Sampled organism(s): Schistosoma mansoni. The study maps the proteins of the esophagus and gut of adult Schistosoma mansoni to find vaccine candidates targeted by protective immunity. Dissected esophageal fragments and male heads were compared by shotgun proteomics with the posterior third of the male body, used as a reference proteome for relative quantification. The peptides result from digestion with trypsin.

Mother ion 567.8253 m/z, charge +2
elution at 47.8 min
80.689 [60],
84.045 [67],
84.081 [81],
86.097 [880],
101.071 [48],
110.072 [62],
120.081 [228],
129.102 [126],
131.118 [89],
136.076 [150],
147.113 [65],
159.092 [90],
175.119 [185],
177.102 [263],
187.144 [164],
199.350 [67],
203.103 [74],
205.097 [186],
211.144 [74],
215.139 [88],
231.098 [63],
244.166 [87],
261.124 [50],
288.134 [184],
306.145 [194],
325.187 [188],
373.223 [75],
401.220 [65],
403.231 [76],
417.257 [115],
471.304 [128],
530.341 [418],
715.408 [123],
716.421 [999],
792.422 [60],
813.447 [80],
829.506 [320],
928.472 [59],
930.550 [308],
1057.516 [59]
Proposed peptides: {"GFTLWINKR": "99%"}
Modified residues: none
Calculated mass: 1133.6346 Da
Error: +1.3 ppm
Explained intensity: 71%
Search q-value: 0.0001
Order not shown by the fragments: G1-F2, N7-K8
Peak labels: 175.12: y1 +R; 417.26: y3 +NK; 530.34: y4 +I; 716.42: y5 +W; 829.51: y6 +L; 930.55: y7 +T; 205.10: b2 +GF; 306.15: b3 +T; 288.13: b3-H2O; 401.22: b4-H2O; 177.10: a2; 187.14: internal-TL-CO; 215.14: internal-TL; 84.08: K-NH3 immonium; 86.10: L/I immonium; 120.08: F immonium; 159.09: W immonium